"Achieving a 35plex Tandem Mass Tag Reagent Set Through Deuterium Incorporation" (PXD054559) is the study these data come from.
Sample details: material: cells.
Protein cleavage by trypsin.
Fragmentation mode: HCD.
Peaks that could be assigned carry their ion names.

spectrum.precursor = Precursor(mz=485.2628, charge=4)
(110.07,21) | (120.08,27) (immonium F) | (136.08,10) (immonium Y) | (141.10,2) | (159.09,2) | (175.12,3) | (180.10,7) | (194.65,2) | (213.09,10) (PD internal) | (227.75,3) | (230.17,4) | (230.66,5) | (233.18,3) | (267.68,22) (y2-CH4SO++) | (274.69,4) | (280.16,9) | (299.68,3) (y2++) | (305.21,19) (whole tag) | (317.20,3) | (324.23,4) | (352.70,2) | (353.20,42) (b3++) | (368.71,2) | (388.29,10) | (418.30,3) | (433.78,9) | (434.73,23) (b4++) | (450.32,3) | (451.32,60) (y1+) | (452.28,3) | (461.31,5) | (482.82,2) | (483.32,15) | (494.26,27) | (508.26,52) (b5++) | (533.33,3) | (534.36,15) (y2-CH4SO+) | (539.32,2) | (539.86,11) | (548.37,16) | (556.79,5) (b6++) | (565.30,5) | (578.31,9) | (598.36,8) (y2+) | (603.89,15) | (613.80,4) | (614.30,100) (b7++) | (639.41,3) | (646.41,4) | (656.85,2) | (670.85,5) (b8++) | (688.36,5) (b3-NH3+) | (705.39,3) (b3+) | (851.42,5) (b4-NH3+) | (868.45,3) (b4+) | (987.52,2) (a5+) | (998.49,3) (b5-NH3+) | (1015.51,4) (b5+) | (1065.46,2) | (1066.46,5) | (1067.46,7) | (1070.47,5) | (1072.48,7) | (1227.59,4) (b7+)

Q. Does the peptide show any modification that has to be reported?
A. Yes. Mods: a TMTpro tag on the N-terminus, oxidation on M9 and a TMTpro tag on K10.

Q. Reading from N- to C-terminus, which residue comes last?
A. That is lysine (K).

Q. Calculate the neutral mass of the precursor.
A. Mass (neutral) 1937.022 Da, computed as (m/z − 1.00728) × 4.

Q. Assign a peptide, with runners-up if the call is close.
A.
1. [TMTpro]-REDYFPDLM[Oxidation]K[TMTpro]	firm

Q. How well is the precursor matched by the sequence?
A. Error +0.4 ppm vs. calculated m/z 485.2626.